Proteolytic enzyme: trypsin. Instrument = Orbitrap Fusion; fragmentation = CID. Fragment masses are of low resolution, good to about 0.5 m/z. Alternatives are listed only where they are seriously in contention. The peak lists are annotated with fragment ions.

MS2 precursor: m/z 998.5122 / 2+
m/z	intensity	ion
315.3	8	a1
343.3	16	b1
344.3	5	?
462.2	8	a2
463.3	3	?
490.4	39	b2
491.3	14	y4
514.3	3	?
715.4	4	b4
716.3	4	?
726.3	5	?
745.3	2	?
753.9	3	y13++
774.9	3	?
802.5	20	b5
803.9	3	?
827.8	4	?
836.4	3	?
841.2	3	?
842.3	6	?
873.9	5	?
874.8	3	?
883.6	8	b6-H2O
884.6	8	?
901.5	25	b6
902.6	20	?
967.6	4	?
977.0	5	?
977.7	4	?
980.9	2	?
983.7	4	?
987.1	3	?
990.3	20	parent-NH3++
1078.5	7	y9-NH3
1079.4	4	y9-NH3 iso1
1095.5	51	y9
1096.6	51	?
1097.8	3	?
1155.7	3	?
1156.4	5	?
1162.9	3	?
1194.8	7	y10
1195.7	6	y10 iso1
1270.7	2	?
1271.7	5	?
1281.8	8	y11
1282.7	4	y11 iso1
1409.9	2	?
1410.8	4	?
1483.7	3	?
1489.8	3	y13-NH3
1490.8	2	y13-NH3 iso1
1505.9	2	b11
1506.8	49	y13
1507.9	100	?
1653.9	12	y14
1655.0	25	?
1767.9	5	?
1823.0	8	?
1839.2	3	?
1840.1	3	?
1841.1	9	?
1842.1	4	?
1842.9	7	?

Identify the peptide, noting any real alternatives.
1) [+229.1629]-LFPQSVPYSQENMAR 99%

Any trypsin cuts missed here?
Zero missed sites.

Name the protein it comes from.
von Willebrand factor type A domain (PAPYR_1358, A0ABQ8USR7), residues 383 to 397.

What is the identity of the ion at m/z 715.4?
mz=715.4; ion=b4; description=the first 4 residues (LFPQ), charge 1+

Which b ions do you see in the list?
b1, b2, b4, b5, b6 and b11.